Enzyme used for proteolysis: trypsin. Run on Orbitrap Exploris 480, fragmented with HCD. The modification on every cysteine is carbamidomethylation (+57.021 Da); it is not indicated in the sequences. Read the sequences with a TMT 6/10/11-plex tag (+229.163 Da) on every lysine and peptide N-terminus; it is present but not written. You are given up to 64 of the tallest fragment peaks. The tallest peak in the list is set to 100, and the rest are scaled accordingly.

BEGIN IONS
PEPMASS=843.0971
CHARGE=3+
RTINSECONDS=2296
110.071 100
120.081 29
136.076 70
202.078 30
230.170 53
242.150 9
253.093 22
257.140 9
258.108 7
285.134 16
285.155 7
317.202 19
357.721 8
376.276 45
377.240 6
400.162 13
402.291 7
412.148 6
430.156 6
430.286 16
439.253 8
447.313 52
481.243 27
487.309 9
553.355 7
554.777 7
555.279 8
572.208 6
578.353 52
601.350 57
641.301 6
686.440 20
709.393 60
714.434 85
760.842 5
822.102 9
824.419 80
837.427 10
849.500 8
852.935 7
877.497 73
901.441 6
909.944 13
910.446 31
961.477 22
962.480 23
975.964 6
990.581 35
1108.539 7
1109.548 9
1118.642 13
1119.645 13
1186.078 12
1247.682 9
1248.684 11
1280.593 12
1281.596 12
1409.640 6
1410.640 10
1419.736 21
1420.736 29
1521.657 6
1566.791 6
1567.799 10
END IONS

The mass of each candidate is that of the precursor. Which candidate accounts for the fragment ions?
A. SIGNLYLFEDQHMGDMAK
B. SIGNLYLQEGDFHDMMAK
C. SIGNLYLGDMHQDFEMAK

Selected: B, SIGNLYLQEGDFHDMMAK. Count of matched b and y ions: 10 for A, 23 for B and 11 for C.

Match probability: 99%
Assigned peaks:
376.276,y1
447.313,y2
578.353,y3
709.393,y4
824.419,y5
961.477,y6
481.243,y6^2
1108.539,y7
554.777,y7^2
1280.593,y9
1409.640,y10
317.202,b1
430.286,b2
487.309,b3
601.350,b4
714.434,b5
877.497,b6
990.581,b7
1118.642,b8
1247.682,b9
1419.736,b11
1566.791,b12
909.944,b14^2
760.842,y11-17^2
402.291,a2
686.440,a5
849.500,a6
837.427,p-17^3
242.150,int. LQ
253.093,int. HD
257.140,int. FH-28
258.108,int. QE
285.134,int. FH
285.155,int. IGN
400.162,int. DFH
430.156,int. QEGD
110.071,imm H
120.081,imm F
136.076,imm Y
230.170,cleaved tag
555.279,y7^2+i
962.480,y6+i
1109.548,y7+i
1119.645,b8+i
1248.684,b9+i
1281.596,y9+i
1410.640,y10+i
1420.736,b11+i
1567.799,b12+i